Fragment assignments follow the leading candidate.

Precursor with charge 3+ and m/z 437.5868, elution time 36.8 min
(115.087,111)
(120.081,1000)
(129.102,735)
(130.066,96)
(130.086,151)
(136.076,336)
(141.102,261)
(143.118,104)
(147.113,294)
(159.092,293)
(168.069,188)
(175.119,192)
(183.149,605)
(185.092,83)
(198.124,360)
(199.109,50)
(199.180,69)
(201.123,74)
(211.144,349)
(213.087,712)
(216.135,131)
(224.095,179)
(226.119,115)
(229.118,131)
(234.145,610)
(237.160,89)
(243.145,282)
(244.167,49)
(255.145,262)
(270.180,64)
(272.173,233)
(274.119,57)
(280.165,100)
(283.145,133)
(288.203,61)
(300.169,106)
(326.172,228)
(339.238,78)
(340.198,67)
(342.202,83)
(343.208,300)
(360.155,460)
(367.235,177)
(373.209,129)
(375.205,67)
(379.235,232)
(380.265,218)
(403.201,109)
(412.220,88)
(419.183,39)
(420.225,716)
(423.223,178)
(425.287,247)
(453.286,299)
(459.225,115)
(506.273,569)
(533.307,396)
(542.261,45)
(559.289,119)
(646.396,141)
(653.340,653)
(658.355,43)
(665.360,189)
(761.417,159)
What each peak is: 129.10 is y1-H2O+; 130.09 is y1-NH3+; 147.11 is y1+; 159.09 is imm W; 216.14 is y2-H2O+; 226.12 is b2-NH3+; 234.15 is y2+; 243.15 is b2+; 326.17 is internal IPD; 339.24 is internal KPI; 340.20 is b3+; 342.20 is internal DII; 403.20 is y3-NH3+; 420.23 is y3+; 423.22 is internal PIPD; 425.29 is a4+; 453.29 is b4+; 533.31 is y4+; 646.40 is y5+; 665.36 is b6+; 761.42 is y6+
Peptide: [Carbamidomethyl]-GKPIPDIIWSK
P(correct): 0.70
Other candidates: another sequence or form 0.30
Measured neutral mass: 1309.739 Da

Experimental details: Organism: Mus musculus. Recorded for this sample: strain: C57BL/6; material: knee joint cartilage; health: osteoarthritis (anterior cruciate ligament transection). The sample was digested using trypsin. Instrument of acquisition: Q Exactive HF.